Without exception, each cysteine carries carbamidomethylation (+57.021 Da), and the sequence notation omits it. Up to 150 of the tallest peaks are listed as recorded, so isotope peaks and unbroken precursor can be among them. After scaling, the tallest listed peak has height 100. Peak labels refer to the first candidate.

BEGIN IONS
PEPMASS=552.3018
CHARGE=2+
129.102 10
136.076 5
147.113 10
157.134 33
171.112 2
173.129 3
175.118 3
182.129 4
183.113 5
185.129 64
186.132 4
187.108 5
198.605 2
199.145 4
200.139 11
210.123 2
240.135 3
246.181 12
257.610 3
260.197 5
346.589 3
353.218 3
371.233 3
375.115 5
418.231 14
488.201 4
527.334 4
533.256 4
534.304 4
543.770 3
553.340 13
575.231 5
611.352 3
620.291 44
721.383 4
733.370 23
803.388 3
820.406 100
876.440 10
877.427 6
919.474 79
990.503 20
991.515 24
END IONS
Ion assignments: 147.113 y1, 246.181 y2, 418.231 y4, 533.256 y5, 620.291 y6, 733.370 y7, 820.406 y8, 919.474 y9, 990.503 y10, 185.129 b2, 371.233 b4, 129.102 y1-H2O, 803.388 y8-NH3, 353.218 b4-H2O, 157.134 a2, 171.112 int AV, 187.108 int VS, 375.115 int SN[Deamidated]GD, 186.132 b2 iso1, 991.515 y10 iso1
Top hit: IAVSLSN[Deamidated]GDVK
Chance of being right: 0.99
PTMs: deamidation on N7
Elemental formula: C47H82N12O18
Bond coverage: 9 of 10
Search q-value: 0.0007
Source protein: Nucleoporin Nup43 (LOC113496447, A0A7E5VT44)
Organism: Trichoplusia ni
Measured neutral mass: 1102.589 Da
Order not fixed by the main ion series: G8-D9

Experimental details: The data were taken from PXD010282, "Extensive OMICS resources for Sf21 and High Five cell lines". Organisms in this study: Spodoptera frugiperda and Trichoplusia ni. Sample details: strain: High Five; material: cells; extract: tryptic peptides, high pH reversed-phase prefractionated; method: MaxQuant Andromeda peak list, HCD FTMS. Digestion enzyme: trypsin. Charge deconvolution was applied to those fragments whose charge was readable.